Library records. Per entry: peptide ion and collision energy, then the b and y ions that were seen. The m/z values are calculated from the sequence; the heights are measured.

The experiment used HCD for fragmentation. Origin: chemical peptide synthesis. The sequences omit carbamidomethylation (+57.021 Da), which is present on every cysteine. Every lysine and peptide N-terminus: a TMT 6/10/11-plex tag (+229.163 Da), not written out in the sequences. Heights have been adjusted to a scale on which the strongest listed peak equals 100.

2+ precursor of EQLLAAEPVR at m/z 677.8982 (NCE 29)
[175.119, 33] (y1); [359.213, 33] (b1); [371.240, 83] (y3); [487.271, 17] (b2); [600.355, 17] (b3); [713.440, 33] (b4);
[755.441, 17] (y7); [784.477, 17] (b5); [855.514, 17] (b6); [984.556, 100] (b7); [996.584, 33] (y9); [1180.677, 17] (b9)

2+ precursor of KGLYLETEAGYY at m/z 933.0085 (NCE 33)
[182.081, 12] (y1); [345.145, 17] (y2); [402.166, 2] (y3); [473.203, 2] (y4); [581.865, 63] (b6 2+); [587.428, 11] (b1);
[632.389, 45] (b7 2+); [644.450, 4] (b2); [696.911, 100] (b8 2+); [732.429, 57] (b9 2+); [757.534, 10] (b3); [760.940, 78] (b10 2+);
[842.472, 7] (b11 2+); [920.597, 10] (b4); [1033.681, 7] (b5); [1162.724, 10] (b6); [1263.771, 3] (b7); [1392.814, 5] (b8);
[1463.851, 3] (b9); [1520.872, 4] (b10)

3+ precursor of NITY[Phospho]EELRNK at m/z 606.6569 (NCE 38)
[323.714, 12] (y3 2+); [344.213, 27] (b1); [376.276, 27] (y1); [380.256, 100] (y4 2+); [444.777, 24] (y5 2+); [457.297, 19] (b2);
[490.319, 43] (y2); [558.345, 21] (b3); [630.813, 4] (y7 2+); [664.826, 12] (b8 2+); [681.337, 19] (y8 2+); [721.848, 8] (b9 2+);
[737.879, 21] (y9 2+); [801.375, 7] (b4); [930.417, 21] (b5); [1059.460, 26] (b6); [1172.544, 5] (b7)

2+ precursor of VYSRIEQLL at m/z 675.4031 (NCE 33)
[132.102, 11] (y1); [245.186, 25] (y2); [329.239, 60] (b1); [368.221, 26] (b4 2+); [373.245, 6] (y3); [424.763, 6] (b5 2+);
[489.285, 87] (b6 2+); [492.302, 17] (b2); [553.314, 82] (b7 2+); [579.334, 7] (b3); [609.856, 100] (b8 2+); [735.435, 6] (b4);
[771.472, 3] (y6); [858.504, 8] (y7); [977.562, 7] (b6); [1021.568, 37] (y8); [1105.620, 9] (b7)

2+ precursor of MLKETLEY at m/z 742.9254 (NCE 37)
[182.081, 6] (y1); [361.211, 42] (b1); [474.295, 29] (b2); [480.801, 66] (b4 2+); [531.325, 100] (b5 2+); [587.867, 55] (b6 2+);
[652.388, 80] (b7 2+); [831.553, 5] (b3); [960.595, 7] (b4); [1011.556, 14] (y6); [1061.643, 5] (b5); [1124.640, 15] (y7);
[1174.727, 2] (b6)

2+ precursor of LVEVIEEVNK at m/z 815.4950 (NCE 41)
[343.254, 82] (b1); [376.276, 28] (y1); [442.323, 42] (b2); [490.319, 32] (y2); [571.365, 100] (b3); [589.387, 19] (y3);
[670.434, 50] (b4); [718.430, 14] (y4); [783.518, 21] (b5); [847.472, 15] (y5); [912.560, 21] (b6); [960.556, 12] (y6);
[1041.603, 17] (b7); [1059.625, 6] (y7); [1140.671, 3] (b8); [1188.667, 4] (y8); [1287.736, 3] (y9)

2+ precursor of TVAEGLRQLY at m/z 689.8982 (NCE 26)
[478.790, 33] (b7 2+); [542.819, 33] (b8 2+); [599.361, 100] (b9 2+); [630.366, 33] (b4); [749.430, 33] (y6)

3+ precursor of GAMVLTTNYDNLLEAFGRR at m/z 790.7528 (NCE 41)
[120.081, 7] (imm(F)); [175.119, 38] (y1); [268.159, 2] (y4 2+); [287.192, 7] (b1); [303.677, 12] (y5 2+); [358.229, 24] (b2);
[368.198, 2] (y6 2+); [388.242, 2] (y3); [424.741, 5] (y7 2+); [481.283, 4] (y8 2+); [489.269, 67] (b3); [535.310, 4] (y4);
[538.304, 19] (y9 2+); [588.338, 100] (b4); [606.347, 9] (y5); [677.349, 3] (y11 2+); [701.422, 50] (b5); [735.390, 5] (y6);
[802.469, 21] (b6); [848.474, 6] (y7); [891.960, 2] (y15 2+); [903.517, 7] (b7); [961.558, 2] (y8); [1017.560, 10] (b8);
[1075.601, 3] (y9); [1180.623, 2] (b9)

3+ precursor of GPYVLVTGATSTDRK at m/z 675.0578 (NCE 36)
[266.692, 100] (y2 2+); [287.192, 41] (b1); [324.206, 3] (y3 2+); [374.729, 3] (y4 2+); [376.276, 47] (y1); [384.244, 2] (b2);
[418.245, 5] (y5 2+); [468.769, 5] (y6 2+); [504.288, 3] (y7 2+); [532.377, 22] (y2); [532.799, 9] (y8 2+); [547.308, 34] (b3);
[583.322, 17] (y9 2+); [632.857, 22] (y10 2+); [646.376, 100] (b4); [689.399, 34] (y11 2+); [738.933, 17] (y12 2+); [759.460, 81] (b5);
[820.464, 9] (y13 2+); [824.449, 14] (b14 2+); [835.484, 9] (y5); [858.529, 33] (b6); [868.991, 45] (y14 2+); [936.531, 14] (y6);
[959.576, 10] (b7); [1007.568, 12] (y7); [1016.598, 9] (b8); [1064.590, 34] (y8); [1087.635, 10] (b9); [1165.637, 60] (y9);
[1188.683, 5] (b10); [1264.706, 29] (y10); [1377.790, 26] (y11); [1476.858, 5] (y12); [1491.789, 17] (b13); [1639.922, 3] (y13)

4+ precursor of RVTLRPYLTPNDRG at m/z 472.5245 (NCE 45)
[193.639, 17] (b1 2+); [232.140, 66] (y2); [279.635, 11] (y5 2+); [285.862, 4] (b5 3+); [293.697, 11] (b3 2+); [318.213, 3] (b6 3+);
[347.167, 11] (y3); [350.239, 11] (b4 2+); [372.568, 8] (b7 3+); [410.262, 5] (b8 3+); [428.290, 8] (b5 2+); [443.945, 8] (b9 3+);
[461.210, 38] (y4); [476.816, 3] (b6 2+); [558.263, 100] (y5); [558.348, 8] (b7 2+); [614.890, 5] (b8 2+); [659.311, 14] (y6);
[665.414, 4] (b9 2+); [699.471, 10] (b4); [772.395, 8] (y7); [1032.511, 4] (y9); [1115.689, 3] (b7)